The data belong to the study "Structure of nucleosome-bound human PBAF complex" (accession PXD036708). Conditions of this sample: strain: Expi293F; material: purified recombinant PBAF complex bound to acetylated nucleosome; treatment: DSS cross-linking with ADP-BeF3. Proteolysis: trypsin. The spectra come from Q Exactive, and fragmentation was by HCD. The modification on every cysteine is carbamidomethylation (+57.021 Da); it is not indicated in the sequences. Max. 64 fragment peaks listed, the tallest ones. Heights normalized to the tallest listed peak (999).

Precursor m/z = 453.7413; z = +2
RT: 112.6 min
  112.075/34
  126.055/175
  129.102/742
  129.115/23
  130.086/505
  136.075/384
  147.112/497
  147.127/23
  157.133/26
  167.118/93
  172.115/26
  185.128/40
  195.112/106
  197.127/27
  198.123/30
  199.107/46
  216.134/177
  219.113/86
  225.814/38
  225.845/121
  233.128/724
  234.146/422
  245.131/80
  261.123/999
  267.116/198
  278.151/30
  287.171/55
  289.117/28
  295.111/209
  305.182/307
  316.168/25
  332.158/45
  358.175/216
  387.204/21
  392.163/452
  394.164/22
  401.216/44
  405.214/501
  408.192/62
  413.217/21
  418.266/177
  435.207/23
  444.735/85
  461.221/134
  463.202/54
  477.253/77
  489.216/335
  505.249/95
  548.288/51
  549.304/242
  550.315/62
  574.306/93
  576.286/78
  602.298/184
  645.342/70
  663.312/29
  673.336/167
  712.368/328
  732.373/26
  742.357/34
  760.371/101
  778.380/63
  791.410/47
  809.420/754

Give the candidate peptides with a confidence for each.
PPYMIASK
Estimated probability: 0.99

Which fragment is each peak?
y1-H2O+ (129.102), y1-NH3+ (130.086), immonium Y (136.075), y1+ (147.112), int. IA-CO (157.133), a2+ (167.118), int. IA (185.128), b2+ (195.112), y2-H2O+ (216.134), int. PY-CO (233.128), y2+ (234.146), int. MI (245.131), int. PY (261.123), int. YM-CO (267.116), y3-H2O+ (287.171), int. YM (295.111), y3+ (305.182), int. MIA (316.168), b3+ (358.175), int. PYM (392.163), y7++ (405.214), int. YMI (408.192), y4+ (418.266), parent-H2O++ (444.735), a4+ (461.221), b4+ (489.216), int. PYMI (505.249), y5+ (549.304), a5+ (574.306), int. PYMIA (576.286), b5+ (602.298), a6+ (645.342), int. PYMIAS (663.312), b6+ (673.336), y6+ (712.368), a7+ (732.373), b7-H2O+ (742.357), b7+ (760.371), y7-H2O+ (791.410), y7+ (809.420)